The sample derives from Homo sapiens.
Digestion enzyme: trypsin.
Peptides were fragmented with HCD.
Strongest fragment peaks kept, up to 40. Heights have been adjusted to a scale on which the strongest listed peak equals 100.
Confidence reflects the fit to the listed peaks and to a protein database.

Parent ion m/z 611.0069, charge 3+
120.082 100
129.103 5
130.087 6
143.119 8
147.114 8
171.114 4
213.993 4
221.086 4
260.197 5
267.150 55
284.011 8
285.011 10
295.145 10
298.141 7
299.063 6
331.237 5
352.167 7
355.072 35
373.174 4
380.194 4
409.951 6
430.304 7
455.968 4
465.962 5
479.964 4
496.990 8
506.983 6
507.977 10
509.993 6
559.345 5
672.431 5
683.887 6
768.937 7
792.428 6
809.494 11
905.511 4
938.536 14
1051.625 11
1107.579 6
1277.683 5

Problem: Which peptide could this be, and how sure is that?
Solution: FFGIDSLIEHLEVAIK (prob. 99%)

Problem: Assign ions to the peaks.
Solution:
120.082	immonium F
129.103	y1-H2O
130.087	y1-NH3
143.119	internal GI-CO
147.114	y1
171.114	internal GI
260.197	y2
267.150	a2
295.145	b2
331.237	y3
352.167	b3
373.174	internal GIDS
380.194	internal IEH
430.304	y4
559.345	y5
672.431	y6
683.887	y12 2+
768.937	y14 2+
809.494	y7
938.536	y8
1051.625	y9

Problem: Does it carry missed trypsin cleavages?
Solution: No missed cleavages.

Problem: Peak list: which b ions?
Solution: b2 and b3.

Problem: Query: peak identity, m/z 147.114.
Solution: You are looking at y1 at m/z 147.114, which corresponds to the last residue (K), charge 1+.